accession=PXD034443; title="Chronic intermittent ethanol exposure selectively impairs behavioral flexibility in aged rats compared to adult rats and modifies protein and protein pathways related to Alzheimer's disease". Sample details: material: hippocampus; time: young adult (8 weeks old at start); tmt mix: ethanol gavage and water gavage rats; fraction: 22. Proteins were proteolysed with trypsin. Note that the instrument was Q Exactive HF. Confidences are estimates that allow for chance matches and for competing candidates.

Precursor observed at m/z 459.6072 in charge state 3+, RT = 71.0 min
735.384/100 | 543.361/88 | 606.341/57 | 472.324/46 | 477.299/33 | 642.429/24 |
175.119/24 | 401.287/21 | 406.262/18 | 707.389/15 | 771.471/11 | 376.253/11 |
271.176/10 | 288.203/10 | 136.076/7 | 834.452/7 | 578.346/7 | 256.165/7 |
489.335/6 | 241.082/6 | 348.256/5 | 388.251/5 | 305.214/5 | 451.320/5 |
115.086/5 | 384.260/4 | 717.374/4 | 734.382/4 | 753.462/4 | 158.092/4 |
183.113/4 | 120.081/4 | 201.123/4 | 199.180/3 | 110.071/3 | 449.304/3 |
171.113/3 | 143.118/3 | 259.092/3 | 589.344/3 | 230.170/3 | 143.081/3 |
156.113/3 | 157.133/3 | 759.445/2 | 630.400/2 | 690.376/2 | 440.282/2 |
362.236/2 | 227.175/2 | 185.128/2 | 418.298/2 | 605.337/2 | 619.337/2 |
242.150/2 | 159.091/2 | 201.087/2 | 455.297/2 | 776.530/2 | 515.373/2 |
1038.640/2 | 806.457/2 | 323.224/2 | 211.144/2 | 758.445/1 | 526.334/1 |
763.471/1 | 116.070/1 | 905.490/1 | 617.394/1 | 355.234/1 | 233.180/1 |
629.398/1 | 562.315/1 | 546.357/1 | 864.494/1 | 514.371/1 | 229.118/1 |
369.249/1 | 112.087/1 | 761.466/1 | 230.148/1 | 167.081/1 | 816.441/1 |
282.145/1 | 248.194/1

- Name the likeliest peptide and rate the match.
  1) (tmtpro)-TAEEVAALIR - near certain, 99%

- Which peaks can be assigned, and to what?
  * 735.384 = b4+
* 543.361 = y5+
* 606.341 = b3+
* 472.324 = y4+
* 477.299 = b2+
* 642.429 = y6+
* 175.119 = y1+
* 401.287 = y3+
* 406.262 = b1+
* 707.389 = a4+
* 771.471 = y7+
* 271.176 = y2-NH3+
* 288.203 = y2+
* 834.452 = b5+
* 578.346 = a3+
* 256.165 = internal AAL
* 241.082 = internal EE-H2O
* 305.214 = tag ion
* 115.086 = internal AA-CO
* 384.260 = y3-NH3+
* 717.374 = b4-H2O+
* 753.462 = y7-H2O+
* 158.092 = y1-NH3+
* 201.123 = internal EV-CO
* 199.180 = internal LI-CO
* 449.304 = a2+
* 171.113 = internal VA
* 143.118 = internal VA-CO
* 259.092 = internal EE
* 143.081 = internal AA
* 157.133 = internal AL-CO
* 227.175 = internal LI
* 185.128 = internal AL
* 242.150 = internal VAA
* 201.087 = internal AE
* 455.297 = y4-NH3+
* 806.457 = a5+
* 526.334 = y5-NH3+
* 905.490 = b6+
* 355.234 = internal VAAL
* 229.118 = internal EV
* 369.249 = internal AALI
* 112.087 = R-NH3 immonium
* 816.441 = b5-H2O+